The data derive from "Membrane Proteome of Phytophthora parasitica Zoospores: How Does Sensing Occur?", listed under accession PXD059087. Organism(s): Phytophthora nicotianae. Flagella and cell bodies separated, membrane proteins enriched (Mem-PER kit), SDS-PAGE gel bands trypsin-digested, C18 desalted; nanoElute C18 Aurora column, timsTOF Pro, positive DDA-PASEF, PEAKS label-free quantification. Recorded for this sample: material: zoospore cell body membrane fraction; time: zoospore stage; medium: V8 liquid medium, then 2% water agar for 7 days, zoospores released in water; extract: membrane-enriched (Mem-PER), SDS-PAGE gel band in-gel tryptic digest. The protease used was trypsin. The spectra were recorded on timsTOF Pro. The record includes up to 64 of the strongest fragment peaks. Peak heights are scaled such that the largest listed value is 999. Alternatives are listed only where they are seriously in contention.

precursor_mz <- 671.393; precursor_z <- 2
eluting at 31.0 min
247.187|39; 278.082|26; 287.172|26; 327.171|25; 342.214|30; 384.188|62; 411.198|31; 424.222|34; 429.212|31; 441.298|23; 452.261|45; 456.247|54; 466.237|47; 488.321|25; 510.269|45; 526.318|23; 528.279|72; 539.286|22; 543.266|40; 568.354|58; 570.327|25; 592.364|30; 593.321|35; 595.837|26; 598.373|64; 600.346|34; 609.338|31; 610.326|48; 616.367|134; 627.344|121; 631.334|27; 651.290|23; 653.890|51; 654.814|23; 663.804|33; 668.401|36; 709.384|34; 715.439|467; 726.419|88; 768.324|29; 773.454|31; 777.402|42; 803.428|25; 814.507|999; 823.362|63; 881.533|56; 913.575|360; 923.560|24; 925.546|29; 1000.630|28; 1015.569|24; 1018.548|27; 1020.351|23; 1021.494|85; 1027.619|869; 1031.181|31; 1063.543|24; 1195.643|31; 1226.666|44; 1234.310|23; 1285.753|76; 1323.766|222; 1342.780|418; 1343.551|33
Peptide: GTGVNVVVQEIVK (prob. 99%)
Elemental formula: C59H104N16O19
Calculated mass: 1340.7664 Da
Bond coverage: 6 of 12
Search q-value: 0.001
Measured neutral mass: 1340.771 Da
Residues whose order the peaks leave open: G1-T2, G3-V4, Q9-K13
Peak labels:
247.187|39 (?); 278.082|26 (?); 287.172|26 (?); 327.171|25 (?); 342.214|30 (?); 384.188|62 (?); 411.198|31 (b5-H2O); 424.222|34 (?); 429.212|31 (b5); 441.298|23 (?); 452.261|45 (?); 456.247|54 (int(VVQE)); 466.237|47 (?); 488.321|25 (?); 510.269|45 (b6-H2O); 526.318|23 (?); 528.279|72 (b6); 539.286|22 (?); 543.266|40 (?); 568.354|58 (?); 570.327|25 (?); 592.364|30 (y11 2+); 593.321|35 (?); 595.837|26 (?); 598.373|64 (?); 600.346|34 (?); 609.338|31 (b7-H2O); 610.326|48 (b7-NH3); 616.367|134 (y5); 627.344|121 (b7); 631.334|27 (?); 651.290|23 (?); 653.890|51 (?); 654.814|23 (?); 663.804|33 (?); 668.401|36 (?); 709.384|34 (b8-NH3); 715.439|467 (y6); 726.419|88 (b8); 768.324|29 (?); 773.454|31 (?); 777.402|42 (?); 803.428|25 (?); 814.507|999 (y7); 823.362|63 (?); 881.533|56 (?); 913.575|360 (y8); 923.560|24 (?); 925.546|29 (?); 1000.630|28 (?); 1015.569|24 (?); 1018.548|27 (?); 1020.351|23 (?); 1021.494|85 (?); 1027.619|869 (y9); 1031.181|31 (?); 1063.543|24 (?); 1195.643|31 (?); 1226.666|44 (?); 1234.310|23 (?); 1285.753|76 (?); 1323.766|222 (?); 1342.780|418 (?); 1343.551|33 (?)